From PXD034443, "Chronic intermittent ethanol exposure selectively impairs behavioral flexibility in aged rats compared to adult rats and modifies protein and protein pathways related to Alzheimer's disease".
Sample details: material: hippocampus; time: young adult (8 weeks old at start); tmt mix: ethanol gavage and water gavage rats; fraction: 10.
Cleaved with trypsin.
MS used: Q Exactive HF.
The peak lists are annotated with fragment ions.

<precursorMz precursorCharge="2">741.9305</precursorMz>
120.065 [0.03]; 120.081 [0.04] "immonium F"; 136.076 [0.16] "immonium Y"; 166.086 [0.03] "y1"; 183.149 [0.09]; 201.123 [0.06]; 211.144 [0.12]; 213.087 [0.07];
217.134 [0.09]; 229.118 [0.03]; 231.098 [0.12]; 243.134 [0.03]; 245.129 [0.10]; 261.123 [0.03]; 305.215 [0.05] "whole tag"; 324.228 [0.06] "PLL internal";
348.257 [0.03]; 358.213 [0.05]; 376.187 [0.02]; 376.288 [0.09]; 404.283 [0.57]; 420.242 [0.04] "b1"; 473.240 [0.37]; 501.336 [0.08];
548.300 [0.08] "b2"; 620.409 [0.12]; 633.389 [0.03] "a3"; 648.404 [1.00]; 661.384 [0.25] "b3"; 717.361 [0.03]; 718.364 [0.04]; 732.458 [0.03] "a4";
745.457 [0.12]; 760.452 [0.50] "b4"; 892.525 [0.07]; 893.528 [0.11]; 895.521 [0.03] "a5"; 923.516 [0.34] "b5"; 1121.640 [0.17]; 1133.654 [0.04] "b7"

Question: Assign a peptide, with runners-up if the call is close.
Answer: (tmtpro)-DQLVYPLLAF
Match confidence: 0.99
Not ruled out: none in contention

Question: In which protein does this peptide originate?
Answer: F-box only protein 7 (Fbxo7, Q68FS3), residues 310 to 319.

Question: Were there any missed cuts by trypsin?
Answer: No site was missed.

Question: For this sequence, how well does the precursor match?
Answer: Using the theoretical m/z of 741.9300, one obtains an error of +0.7 ppm.

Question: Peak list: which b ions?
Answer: b1, b2, b3, b4, b5 and b7.